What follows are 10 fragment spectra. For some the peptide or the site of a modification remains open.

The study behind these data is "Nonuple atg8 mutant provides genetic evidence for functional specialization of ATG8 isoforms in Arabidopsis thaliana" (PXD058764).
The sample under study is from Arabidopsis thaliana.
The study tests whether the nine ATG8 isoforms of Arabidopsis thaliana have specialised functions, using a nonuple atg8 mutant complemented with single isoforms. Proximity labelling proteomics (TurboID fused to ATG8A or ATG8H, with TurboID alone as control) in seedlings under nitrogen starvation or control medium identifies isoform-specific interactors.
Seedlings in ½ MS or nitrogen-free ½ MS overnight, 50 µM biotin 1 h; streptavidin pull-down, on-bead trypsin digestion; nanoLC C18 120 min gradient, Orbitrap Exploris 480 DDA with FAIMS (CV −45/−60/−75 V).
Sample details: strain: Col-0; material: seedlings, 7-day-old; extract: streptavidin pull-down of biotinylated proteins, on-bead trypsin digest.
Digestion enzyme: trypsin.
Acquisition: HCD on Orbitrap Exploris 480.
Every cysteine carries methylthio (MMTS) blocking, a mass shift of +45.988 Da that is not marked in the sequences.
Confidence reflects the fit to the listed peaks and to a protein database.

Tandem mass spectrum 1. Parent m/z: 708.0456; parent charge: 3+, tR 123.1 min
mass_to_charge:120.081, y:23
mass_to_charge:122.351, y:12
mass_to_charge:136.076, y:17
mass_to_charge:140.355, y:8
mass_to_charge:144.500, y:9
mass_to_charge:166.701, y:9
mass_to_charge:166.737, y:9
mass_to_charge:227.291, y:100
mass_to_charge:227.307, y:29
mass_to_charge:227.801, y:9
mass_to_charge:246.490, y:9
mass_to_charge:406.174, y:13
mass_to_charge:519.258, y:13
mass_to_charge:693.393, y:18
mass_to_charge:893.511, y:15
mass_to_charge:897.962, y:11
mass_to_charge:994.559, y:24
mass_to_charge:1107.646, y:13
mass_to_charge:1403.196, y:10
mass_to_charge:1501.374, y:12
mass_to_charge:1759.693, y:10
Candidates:
1. QYNLGPN[Deamidated]GGILTSLNLFATK | 0.90
Calculated monoisotopic mass: 2121.1106 Da; Backbone bonds with an ion: 6 of 19
What each peak is:
m/z 120.081: imm F
m/z 136.076: imm Y
m/z 406.174: b3+
m/z 519.258: b4+
m/z 693.393: y6+
m/z 893.511: y8+
m/z 994.559: y9+
m/z 1107.646: y10+

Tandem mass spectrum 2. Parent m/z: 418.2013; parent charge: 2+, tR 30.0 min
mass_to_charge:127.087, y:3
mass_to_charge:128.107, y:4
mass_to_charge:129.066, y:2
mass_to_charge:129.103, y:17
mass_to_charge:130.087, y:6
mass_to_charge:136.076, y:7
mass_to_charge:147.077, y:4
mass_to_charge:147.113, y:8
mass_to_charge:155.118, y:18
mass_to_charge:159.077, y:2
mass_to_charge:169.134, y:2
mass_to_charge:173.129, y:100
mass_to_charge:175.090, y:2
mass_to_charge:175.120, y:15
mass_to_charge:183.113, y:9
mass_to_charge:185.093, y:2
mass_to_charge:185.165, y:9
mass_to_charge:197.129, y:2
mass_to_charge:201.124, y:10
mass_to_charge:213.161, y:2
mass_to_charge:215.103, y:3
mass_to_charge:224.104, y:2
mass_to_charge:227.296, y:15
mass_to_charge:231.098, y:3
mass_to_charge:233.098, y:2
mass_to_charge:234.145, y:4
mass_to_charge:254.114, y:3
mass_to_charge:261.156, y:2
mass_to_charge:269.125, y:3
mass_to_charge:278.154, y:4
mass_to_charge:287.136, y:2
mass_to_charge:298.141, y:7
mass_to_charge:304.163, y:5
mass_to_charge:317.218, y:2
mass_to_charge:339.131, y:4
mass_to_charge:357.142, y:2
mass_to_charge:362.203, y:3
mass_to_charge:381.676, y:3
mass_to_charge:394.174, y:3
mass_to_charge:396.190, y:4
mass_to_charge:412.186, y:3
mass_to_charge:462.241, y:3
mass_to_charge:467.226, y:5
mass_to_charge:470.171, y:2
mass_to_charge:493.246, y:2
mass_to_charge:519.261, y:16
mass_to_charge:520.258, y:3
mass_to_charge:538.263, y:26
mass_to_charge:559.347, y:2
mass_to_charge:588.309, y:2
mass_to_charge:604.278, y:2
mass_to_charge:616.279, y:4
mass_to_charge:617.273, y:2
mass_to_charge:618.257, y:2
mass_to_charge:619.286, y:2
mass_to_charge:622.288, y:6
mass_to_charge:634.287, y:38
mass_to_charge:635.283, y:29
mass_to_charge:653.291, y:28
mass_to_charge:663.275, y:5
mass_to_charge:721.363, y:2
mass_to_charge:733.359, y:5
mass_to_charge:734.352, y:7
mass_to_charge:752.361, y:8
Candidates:
1. TVD[Dehydrated]AYER | 0.75
2. T[Dehydrated]VDAYER | 0.15
What each peak is (best match):
m/z 136.076: imm Y
m/z 173.129: a2+
m/z 175.120: y1+
m/z 183.113: b2-H2O+
m/z 201.124: b2+
m/z 287.136: y2-NH3+
m/z 298.141: b3+
m/z 304.163: y2+
m/z 467.226: y3+
m/z 520.258: y4-H2O+
m/z 538.263: y4+
m/z 617.273: y5-H2O+
m/z 618.257: y5-NH3+
m/z 635.283: y5+
m/z 734.352: y6+

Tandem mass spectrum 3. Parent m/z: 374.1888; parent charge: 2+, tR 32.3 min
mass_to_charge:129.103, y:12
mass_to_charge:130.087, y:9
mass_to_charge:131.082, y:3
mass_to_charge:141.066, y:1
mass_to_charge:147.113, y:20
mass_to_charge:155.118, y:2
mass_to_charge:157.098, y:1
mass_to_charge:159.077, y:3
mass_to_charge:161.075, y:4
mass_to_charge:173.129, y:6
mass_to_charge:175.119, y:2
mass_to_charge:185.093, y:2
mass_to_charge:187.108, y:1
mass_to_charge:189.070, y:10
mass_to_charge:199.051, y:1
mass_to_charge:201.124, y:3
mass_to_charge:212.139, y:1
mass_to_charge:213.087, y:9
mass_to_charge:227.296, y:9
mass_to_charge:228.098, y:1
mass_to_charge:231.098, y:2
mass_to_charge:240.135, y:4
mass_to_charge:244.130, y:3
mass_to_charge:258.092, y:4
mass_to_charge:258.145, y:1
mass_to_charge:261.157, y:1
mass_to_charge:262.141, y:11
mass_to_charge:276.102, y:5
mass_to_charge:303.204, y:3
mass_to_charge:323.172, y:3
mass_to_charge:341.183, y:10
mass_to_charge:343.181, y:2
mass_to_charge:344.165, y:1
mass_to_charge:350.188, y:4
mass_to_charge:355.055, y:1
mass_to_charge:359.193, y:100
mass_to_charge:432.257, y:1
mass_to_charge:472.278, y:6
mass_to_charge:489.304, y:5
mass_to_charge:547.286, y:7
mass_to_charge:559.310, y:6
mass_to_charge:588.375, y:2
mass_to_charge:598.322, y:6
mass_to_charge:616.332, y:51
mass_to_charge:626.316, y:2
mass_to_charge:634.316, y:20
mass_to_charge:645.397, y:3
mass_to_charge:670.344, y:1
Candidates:
1. MGSIPDK | 0.99
Calculated monoisotopic mass: 746.3633 Da; Backbone bonds with an ion: 6 of 6
What each peak is:
m/z 129.103: y1-H2O+
m/z 130.087: y1-NH3+
m/z 147.113: y1+
m/z 161.075: a2+
m/z 173.129: int. SI-CO
m/z 185.093: int. PD-CO
m/z 189.070: b2+
m/z 201.124: int. SI
m/z 213.087: int. PD
m/z 240.135: int. GSI-H2O
m/z 244.130: y2-H2O+
m/z 258.092: b3-H2O+
m/z 258.145: int. GSI
m/z 262.141: y2+
m/z 276.102: b3+
m/z 341.183: y3-H2O+
m/z 359.193: y3+
m/z 472.278: y4+
m/z 559.310: y5+
m/z 598.322: y6-H2O+
m/z 616.332: y6+

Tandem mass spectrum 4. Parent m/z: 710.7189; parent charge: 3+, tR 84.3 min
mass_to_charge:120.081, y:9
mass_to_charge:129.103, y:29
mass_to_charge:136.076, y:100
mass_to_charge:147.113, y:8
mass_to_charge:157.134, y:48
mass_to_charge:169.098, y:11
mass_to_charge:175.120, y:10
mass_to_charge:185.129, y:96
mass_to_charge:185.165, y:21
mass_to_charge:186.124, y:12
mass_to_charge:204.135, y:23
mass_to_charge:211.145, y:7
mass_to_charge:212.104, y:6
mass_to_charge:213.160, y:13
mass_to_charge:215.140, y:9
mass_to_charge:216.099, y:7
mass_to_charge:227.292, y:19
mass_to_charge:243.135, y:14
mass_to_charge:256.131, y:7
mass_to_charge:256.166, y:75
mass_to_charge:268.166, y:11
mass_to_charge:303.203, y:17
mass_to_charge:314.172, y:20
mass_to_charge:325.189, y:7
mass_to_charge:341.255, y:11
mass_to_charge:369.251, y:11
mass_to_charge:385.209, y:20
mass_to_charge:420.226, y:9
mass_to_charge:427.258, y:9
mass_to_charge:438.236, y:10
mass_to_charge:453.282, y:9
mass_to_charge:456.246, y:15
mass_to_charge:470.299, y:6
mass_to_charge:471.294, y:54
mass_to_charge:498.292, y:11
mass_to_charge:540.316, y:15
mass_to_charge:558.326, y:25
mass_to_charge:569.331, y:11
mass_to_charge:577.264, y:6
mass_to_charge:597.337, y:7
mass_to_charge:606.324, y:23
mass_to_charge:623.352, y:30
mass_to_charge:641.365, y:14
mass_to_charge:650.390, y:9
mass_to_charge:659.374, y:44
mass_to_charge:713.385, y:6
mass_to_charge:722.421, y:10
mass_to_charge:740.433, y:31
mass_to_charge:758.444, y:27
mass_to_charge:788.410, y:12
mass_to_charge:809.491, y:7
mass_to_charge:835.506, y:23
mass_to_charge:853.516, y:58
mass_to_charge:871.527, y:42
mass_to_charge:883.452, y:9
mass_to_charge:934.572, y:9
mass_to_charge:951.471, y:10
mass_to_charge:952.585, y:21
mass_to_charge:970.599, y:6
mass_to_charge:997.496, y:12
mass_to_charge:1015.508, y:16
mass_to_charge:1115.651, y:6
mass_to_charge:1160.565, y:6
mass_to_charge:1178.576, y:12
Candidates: not identified

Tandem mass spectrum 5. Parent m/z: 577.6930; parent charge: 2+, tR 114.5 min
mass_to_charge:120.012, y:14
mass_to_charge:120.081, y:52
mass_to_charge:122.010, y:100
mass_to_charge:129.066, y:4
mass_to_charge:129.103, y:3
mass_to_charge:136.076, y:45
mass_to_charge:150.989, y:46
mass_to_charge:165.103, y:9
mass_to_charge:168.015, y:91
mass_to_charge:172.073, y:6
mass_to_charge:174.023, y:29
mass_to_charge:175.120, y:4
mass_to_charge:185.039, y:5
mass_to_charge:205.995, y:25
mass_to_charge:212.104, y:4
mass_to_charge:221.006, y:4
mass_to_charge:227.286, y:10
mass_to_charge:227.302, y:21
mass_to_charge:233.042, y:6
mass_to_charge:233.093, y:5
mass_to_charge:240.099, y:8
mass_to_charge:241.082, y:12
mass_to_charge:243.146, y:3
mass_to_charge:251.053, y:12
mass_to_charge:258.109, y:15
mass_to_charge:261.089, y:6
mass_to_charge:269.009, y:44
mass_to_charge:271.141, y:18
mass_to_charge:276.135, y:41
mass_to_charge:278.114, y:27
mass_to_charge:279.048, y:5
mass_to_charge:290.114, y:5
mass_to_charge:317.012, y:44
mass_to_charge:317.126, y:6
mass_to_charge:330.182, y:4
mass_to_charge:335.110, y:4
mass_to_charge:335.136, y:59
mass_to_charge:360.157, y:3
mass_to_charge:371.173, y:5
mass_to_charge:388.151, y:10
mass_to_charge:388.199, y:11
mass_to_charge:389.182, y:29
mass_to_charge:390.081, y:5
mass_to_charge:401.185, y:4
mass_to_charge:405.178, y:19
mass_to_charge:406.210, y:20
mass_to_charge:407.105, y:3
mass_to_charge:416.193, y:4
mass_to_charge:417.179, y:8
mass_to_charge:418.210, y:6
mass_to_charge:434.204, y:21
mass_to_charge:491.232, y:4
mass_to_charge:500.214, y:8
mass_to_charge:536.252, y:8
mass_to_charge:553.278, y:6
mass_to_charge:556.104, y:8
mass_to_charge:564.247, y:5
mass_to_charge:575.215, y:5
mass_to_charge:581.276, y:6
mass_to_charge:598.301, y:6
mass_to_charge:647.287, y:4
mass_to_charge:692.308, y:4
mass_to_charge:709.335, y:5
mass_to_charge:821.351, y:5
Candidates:
1. YNGVFQECC | 0.99
Calculated monoisotopic mass: 1153.3701 Da; Backbone bonds with an ion: 7 of 8
What each peak is:
m/z 120.081: imm F
m/z 136.076: imm Y
m/z 168.015: y1+
m/z 261.089: b2-NH3+
m/z 271.141: int. NGV
m/z 278.114: b2+
m/z 317.012: y2+
m/z 317.126: b3-H2O+
m/z 335.136: b3+
m/z 405.178: int. FQE
m/z 406.210: a4+
m/z 407.105: int. QEC
m/z 416.193: b4-H2O+
m/z 417.179: b4-NH3+
m/z 418.210: int. NGVF
m/z 434.204: b4+
m/z 553.278: a5+
m/z 556.104: y4-H2O+
m/z 564.247: b5-NH3+
m/z 581.276: b5+
m/z 692.308: b6-NH3+
m/z 709.335: b6+
m/z 821.351: b7-NH3+

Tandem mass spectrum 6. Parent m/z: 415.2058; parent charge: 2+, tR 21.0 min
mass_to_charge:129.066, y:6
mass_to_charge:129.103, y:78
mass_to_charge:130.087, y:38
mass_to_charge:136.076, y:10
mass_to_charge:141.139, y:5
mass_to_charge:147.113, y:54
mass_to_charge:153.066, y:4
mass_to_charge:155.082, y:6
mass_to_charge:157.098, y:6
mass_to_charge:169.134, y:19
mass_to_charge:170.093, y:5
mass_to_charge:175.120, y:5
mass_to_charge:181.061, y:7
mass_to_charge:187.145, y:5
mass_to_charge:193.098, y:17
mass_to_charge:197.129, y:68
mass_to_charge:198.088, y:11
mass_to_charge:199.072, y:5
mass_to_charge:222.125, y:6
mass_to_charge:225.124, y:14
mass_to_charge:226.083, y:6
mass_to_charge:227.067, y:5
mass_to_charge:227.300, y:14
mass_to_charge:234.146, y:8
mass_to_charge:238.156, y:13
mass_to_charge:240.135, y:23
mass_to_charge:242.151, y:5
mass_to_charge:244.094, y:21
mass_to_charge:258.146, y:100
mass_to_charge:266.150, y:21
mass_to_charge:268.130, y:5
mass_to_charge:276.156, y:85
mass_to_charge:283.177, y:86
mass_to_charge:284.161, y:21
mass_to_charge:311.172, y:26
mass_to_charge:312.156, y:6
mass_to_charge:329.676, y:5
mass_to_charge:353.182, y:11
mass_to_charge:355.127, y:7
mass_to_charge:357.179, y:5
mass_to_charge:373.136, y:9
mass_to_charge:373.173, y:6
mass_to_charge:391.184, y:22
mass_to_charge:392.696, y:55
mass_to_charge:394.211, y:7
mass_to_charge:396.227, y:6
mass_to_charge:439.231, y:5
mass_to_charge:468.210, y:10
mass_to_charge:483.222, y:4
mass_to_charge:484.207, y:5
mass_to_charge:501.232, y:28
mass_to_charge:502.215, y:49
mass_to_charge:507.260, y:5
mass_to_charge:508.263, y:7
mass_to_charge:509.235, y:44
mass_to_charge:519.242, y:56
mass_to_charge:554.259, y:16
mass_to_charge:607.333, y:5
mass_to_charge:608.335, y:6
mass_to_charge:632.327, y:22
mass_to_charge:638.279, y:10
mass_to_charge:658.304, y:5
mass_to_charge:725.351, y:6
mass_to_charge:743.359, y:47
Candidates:
1. NT[Dehydrated]IQDEK | 0.90
Calculated monoisotopic mass: 828.3977 Da; Backbone bonds with an ion: 5 of 6
What each peak is:
m/z 129.103: y1-H2O+
m/z 130.087: y1-NH3+
m/z 147.113: y1+
m/z 169.134: int. T[Dehydrated]I-CO
m/z 170.093: a2+
m/z 181.061: b2-NH3+
m/z 197.129: int. T[Dehydrated]I
m/z 198.088: b2+
m/z 242.151: int. IQ
m/z 244.094: int. QD
m/z 258.146: y2-H2O+
m/z 276.156: y2+
m/z 283.177: a3+
m/z 311.172: b3+
m/z 355.127: int. QDE-H2O
m/z 357.179: int. IQD
m/z 373.136: int. QDE
m/z 373.173: y3-H2O+
m/z 391.184: y3+
m/z 439.231: b4+
m/z 501.232: y4-H2O+
m/z 502.215: y4-NH3+
m/z 519.242: y4+
m/z 554.259: b5+
m/z 632.327: y5+

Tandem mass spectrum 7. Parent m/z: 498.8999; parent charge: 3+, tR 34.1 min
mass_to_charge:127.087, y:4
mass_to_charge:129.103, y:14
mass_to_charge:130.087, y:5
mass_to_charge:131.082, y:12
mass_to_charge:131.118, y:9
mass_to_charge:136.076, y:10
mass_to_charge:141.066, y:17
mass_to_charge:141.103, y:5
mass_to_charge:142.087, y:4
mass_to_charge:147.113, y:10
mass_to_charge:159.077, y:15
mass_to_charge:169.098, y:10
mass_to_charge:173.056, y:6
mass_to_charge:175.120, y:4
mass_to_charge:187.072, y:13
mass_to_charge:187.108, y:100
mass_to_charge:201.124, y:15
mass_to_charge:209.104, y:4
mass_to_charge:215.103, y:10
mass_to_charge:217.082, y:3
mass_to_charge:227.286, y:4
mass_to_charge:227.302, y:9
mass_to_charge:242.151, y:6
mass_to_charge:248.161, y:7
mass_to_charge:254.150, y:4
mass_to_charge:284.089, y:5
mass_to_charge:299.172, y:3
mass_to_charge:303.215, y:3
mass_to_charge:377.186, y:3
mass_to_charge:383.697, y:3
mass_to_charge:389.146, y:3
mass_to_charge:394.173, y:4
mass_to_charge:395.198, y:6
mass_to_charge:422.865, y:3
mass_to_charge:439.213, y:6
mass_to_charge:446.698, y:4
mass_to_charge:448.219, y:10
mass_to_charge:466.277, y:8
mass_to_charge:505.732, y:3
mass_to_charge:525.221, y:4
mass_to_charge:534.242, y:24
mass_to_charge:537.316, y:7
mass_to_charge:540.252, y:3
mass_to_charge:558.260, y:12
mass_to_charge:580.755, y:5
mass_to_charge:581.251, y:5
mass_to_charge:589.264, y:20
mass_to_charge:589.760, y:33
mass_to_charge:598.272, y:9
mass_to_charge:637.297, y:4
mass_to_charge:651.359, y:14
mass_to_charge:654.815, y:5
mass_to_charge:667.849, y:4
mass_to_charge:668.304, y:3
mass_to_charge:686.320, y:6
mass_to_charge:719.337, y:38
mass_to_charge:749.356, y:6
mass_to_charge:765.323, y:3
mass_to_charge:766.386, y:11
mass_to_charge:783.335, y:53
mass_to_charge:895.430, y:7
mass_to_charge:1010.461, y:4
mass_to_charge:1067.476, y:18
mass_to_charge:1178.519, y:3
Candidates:
1. ADLQGDEDNAYRK | 0.99
Calculated monoisotopic mass: 1493.6746 Da; Backbone bonds with an ion: 11 of 12
What each peak is:
m/z 129.103: y1-H2O+
m/z 130.087: y1-NH3+
m/z 136.076: imm Y
m/z 147.113: y1+
m/z 159.077: a2+
m/z 187.072: b2+
m/z 299.172: int. LQG
m/z 303.215: y2+
m/z 383.697: y6++
m/z 439.213: y7-H2O++
m/z 448.219: y7++
m/z 466.277: y3+
m/z 505.732: y8++
m/z 534.242: y9++
m/z 537.316: y4+
m/z 589.264: y10-H2O++
m/z 589.760: y10-NH3++
m/z 598.272: y10++
m/z 651.359: y5+
m/z 654.815: y11++
m/z 749.356: y6-NH3+
m/z 766.386: y6+
m/z 895.430: y7+
m/z 1010.461: y8+
m/z 1067.476: y9+
m/z 1178.519: y10-NH3+

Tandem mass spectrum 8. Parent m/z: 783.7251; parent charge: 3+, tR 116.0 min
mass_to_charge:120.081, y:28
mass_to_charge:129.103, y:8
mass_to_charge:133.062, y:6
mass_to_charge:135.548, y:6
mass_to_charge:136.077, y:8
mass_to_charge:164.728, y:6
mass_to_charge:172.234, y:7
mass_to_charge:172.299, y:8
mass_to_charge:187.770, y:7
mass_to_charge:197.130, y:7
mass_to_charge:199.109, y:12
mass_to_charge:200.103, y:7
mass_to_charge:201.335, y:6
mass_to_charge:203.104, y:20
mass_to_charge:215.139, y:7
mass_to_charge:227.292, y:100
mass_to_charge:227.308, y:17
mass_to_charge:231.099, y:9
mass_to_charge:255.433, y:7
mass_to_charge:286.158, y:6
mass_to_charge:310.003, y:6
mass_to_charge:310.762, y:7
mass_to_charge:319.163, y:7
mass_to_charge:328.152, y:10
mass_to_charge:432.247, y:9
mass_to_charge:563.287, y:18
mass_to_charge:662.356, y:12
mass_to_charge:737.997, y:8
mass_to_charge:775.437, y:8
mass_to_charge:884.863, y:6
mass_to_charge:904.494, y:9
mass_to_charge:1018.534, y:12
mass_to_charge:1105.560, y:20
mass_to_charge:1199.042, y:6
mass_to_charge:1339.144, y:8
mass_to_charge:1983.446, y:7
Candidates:
1. TEPVWQGFVAQSNELVMLGDK picked at isotope +1 | 0.99
Calculated monoisotopic mass: 2347.1518 Da; Backbone bonds with an ion: 10 of 20
What each peak is:
m/z 120.081: imm F
m/z 129.103: y1-H2O+
m/z 203.104: a2+
m/z 231.099: b2+
m/z 319.163: y3+
m/z 328.152: b3+
m/z 432.247: y4+
m/z 563.287: y5+
m/z 662.356: y6+
m/z 775.437: y7+
m/z 904.494: y8+
m/z 1018.534: y9+
m/z 1105.560: y10+

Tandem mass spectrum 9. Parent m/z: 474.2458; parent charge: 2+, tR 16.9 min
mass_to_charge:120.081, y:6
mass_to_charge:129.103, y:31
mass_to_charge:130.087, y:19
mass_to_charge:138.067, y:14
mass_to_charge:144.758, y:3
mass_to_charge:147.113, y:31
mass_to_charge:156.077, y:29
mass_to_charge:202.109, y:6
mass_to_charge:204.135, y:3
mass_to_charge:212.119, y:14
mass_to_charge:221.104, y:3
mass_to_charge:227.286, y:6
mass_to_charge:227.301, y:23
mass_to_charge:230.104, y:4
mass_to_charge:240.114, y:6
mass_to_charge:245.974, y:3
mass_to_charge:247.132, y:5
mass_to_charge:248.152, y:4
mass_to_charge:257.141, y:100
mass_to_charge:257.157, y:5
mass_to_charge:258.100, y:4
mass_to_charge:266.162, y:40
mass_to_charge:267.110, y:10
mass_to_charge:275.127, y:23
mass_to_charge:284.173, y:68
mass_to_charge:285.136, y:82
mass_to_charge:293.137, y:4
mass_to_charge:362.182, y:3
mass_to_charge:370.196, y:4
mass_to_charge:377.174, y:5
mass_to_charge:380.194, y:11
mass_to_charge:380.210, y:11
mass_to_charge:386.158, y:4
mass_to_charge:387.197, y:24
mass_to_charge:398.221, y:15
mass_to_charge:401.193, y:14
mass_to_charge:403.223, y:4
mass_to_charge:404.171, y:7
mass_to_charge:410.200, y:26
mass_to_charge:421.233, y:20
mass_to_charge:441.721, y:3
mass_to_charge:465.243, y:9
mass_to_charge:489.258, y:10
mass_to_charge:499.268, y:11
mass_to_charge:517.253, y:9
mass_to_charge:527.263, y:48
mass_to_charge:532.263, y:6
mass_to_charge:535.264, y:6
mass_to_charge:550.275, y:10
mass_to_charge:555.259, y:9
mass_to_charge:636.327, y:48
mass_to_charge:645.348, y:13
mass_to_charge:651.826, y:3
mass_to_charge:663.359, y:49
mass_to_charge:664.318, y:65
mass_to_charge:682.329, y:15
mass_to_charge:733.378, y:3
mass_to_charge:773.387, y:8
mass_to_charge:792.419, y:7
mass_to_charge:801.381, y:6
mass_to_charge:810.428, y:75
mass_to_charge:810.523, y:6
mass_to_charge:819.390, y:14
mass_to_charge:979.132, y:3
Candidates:
1. HFIEHHK | 0.99
Calculated monoisotopic mass: 946.4773 Da; Backbone bonds with an ion: 6 of 6
What each peak is:
m/z 120.081: imm F
m/z 129.103: y1-H2O+
m/z 130.087: y1-NH3+
m/z 147.113: y1+
m/z 247.132: int. HH-CO
m/z 257.141: a2+
m/z 266.162: y2-H2O+
m/z 267.110: int. EH
m/z 275.127: int. HH
m/z 284.173: y2+
m/z 285.136: b2+
m/z 362.182: int. IEH-H2O
m/z 380.194: int. IEH
m/z 380.210: b3-H2O+
m/z 386.158: int. EHH-H2O
m/z 398.221: b3+
m/z 401.193: b6++
m/z 403.223: y3-H2O+
m/z 404.171: int. EHH
m/z 421.233: y3+
m/z 465.243: parent-H2O++
m/z 499.268: a4+
m/z 517.253: int. IEHH
m/z 527.263: b4+
m/z 532.263: y4-H2O+
m/z 550.275: y4+
m/z 636.327: a5+
m/z 645.348: y5-H2O+
m/z 663.359: y5+
m/z 664.318: b5+
m/z 773.387: a6+
m/z 792.419: y6-H2O+
m/z 801.381: b6+
m/z 810.428: y6+

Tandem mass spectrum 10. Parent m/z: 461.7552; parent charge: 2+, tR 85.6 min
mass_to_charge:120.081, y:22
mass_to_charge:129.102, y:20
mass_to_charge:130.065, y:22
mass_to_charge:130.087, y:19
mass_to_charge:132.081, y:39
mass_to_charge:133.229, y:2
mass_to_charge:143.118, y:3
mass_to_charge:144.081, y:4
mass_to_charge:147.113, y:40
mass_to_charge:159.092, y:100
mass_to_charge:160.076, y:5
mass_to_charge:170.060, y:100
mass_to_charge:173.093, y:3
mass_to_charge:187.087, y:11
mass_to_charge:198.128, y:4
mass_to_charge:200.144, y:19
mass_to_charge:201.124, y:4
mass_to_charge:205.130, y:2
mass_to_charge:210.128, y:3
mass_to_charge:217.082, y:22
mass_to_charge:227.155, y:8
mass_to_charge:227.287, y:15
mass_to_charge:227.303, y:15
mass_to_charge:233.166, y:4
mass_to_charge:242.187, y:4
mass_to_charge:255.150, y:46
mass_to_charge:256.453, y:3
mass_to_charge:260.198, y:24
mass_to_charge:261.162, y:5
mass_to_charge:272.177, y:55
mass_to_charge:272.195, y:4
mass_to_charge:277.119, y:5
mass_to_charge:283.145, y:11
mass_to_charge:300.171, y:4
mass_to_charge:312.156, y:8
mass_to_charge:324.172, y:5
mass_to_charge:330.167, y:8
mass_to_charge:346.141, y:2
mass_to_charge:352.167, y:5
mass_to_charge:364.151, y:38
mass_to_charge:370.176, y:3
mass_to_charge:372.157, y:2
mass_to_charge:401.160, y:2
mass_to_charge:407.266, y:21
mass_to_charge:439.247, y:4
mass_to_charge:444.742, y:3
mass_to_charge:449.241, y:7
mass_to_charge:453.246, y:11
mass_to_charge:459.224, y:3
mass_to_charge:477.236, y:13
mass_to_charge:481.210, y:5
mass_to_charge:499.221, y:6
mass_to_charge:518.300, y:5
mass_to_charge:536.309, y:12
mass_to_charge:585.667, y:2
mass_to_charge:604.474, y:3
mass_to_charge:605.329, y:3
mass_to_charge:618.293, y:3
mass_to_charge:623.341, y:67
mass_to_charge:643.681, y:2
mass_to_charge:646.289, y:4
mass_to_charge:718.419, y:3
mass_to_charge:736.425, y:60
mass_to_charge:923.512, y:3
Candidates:
1. WLSEFLK | 0.99
Calculated monoisotopic mass: 921.4960 Da; Backbone bonds with an ion: 6 of 6
What each peak is:
m/z 120.081: imm F
m/z 129.102: y1-H2O+
m/z 130.087: y1-NH3+
m/z 147.113: y1+
m/z 159.092: imm W
m/z 201.124: int. LS
m/z 217.082: int. SE
m/z 233.166: int. FL-CO
m/z 242.187: y2-H2O+
m/z 260.198: y2+
m/z 261.162: int. FL
m/z 272.177: a2+
m/z 277.119: int. EF
m/z 300.171: b2+
m/z 312.156: int. LSE-H2O
m/z 330.167: int. LSE
m/z 346.141: int. SEF-H2O
m/z 364.151: int. SEF
m/z 407.266: y3+
m/z 453.246: parent-NH3++
m/z 477.236: int. LSEF
m/z 518.300: y4-H2O+
m/z 536.309: y4+
m/z 605.329: y5-H2O+
m/z 623.341: y5+
m/z 718.419: y6-H2O+
m/z 736.425: y6+